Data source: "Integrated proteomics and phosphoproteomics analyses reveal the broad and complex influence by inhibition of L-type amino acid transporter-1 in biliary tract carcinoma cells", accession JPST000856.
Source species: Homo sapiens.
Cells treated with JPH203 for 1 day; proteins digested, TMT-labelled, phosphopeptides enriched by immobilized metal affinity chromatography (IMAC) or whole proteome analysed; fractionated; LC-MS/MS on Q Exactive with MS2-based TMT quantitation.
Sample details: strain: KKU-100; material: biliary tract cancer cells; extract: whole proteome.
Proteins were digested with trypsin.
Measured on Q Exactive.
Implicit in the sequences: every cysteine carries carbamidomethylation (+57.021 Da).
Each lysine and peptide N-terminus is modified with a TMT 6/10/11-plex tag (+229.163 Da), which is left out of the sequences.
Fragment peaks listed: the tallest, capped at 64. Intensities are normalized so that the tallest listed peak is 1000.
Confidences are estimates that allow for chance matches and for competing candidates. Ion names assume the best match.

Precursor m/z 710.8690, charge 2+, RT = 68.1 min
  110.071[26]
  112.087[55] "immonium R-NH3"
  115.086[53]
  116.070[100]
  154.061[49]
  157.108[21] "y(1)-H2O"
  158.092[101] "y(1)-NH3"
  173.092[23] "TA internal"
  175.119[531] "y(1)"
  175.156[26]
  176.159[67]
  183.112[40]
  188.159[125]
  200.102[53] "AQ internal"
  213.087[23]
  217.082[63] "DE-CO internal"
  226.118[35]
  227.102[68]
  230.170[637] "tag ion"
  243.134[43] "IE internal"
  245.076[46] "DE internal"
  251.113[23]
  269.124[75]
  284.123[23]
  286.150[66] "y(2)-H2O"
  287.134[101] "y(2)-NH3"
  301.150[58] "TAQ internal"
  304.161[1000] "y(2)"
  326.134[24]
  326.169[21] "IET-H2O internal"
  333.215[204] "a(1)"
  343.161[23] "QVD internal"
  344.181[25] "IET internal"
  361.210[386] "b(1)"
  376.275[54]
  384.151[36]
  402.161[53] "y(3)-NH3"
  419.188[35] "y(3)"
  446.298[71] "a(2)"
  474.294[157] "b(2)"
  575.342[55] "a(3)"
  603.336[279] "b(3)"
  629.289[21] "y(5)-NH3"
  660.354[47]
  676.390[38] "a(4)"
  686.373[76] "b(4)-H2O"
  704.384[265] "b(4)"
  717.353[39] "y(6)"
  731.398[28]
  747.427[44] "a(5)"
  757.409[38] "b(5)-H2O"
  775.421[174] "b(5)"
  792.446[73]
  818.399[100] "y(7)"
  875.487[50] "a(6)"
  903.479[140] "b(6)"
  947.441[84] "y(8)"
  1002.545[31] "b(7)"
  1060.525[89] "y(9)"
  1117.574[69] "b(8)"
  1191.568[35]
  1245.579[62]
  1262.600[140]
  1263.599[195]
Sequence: MIETAQVDER
P(correct): 0.99
PTMs: only the fixed ones; Theoretical neutral mass: 1419.7231 Da; Intensity explained: 79%